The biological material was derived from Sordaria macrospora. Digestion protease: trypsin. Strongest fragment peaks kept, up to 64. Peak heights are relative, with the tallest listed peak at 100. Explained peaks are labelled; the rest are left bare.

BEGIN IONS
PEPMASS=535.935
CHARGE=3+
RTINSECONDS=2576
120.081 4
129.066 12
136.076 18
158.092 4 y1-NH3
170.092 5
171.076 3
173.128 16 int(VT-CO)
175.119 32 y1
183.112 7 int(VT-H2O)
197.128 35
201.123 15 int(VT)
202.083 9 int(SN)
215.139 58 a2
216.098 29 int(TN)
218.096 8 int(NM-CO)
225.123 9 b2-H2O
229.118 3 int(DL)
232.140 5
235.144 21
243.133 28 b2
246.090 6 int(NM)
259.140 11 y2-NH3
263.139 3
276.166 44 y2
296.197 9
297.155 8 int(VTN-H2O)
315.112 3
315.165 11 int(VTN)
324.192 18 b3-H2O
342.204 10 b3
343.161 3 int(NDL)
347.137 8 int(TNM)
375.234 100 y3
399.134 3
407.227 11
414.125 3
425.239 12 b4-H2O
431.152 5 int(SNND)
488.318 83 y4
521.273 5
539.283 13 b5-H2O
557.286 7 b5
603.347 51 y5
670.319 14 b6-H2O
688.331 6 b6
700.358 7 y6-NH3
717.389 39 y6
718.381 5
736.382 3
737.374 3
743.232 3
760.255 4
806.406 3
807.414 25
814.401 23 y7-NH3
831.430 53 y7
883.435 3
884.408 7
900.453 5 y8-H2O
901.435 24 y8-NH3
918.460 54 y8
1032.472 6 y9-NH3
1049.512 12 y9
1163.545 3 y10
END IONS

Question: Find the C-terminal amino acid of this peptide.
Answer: Arginine (R).

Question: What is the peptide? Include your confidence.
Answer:
#1 EIVTNMSNNDLVTR (very high, 99%)

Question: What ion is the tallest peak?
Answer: That's y3 at m/z 375.234, in other words the last 3 residues (VTR), charge 1+.

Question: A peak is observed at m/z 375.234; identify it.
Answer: m/z 375.234: y3, the last 3 residues (VTR), charge 1+.